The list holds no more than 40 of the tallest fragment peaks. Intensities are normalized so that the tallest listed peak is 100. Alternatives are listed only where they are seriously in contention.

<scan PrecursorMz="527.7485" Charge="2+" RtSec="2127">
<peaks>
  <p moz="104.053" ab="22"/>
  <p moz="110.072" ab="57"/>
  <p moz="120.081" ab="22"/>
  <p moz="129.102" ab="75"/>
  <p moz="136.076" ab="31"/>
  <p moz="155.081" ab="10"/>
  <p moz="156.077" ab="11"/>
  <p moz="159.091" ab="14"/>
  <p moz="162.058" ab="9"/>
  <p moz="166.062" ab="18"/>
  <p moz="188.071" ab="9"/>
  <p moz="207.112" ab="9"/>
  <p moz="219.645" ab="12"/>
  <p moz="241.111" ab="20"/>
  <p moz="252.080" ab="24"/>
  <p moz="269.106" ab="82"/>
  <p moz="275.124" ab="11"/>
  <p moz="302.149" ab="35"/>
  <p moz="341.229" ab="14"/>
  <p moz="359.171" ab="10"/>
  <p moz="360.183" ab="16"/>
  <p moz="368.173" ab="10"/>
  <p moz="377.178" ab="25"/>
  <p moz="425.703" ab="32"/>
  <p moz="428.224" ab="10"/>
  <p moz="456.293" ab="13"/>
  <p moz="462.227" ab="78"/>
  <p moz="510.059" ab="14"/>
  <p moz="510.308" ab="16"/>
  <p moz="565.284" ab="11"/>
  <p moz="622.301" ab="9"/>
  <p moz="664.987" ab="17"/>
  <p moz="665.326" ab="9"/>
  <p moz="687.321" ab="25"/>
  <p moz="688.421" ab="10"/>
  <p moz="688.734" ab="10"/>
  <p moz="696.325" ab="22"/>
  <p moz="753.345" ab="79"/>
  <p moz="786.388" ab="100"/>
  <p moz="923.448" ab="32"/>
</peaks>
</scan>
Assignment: MHVRGDGPW (prob. 99%)
PTMs: none; Elemental formula: C46H67N15O12S; Calculated monoisotopic mass: 1053.4814 Da; Mass error: +1.0 ppm; Intensity explained: 64%; Backbone bonds with an ion: 6 of 8; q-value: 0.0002; From protein: NADH dehydrogenase [ubiquinone] 1 beta subcomplex subunit 5, mitochondrial (NDUFB5, O43674); Residues: 160-168; Organism: Homo sapiens
Annotated peaks: y2 at 302.149, y3 at 359.171, y6 at 687.321, y7 at 786.388, y8 at 923.448, y8++ at 462.227, b2 at 269.106, b3 at 368.173, b6 at 696.325, b7 at 753.345, b7++ at 377.178, b8++ at 425.703, a2 at 241.111, int(GP) at 155.081, int(VRGD) at 428.224, immonium M at 104.053, immonium H at 110.072, immonium W at 159.091

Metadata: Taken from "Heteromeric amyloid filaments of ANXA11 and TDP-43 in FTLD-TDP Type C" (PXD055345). Origin (species): Homo sapiens. Conditions of this sample: material: prefrontal cortex, sarkosyl-insoluble filament extract; clinical group: FTLD-TDP type C; extract: sarkosyl-insoluble, chymotrypsin digest; fraction: 3. Cleavage enzyme: chymotrypsin. The mass spectrometer used was Q Exactive Plus, with HCD as the fragmentation method.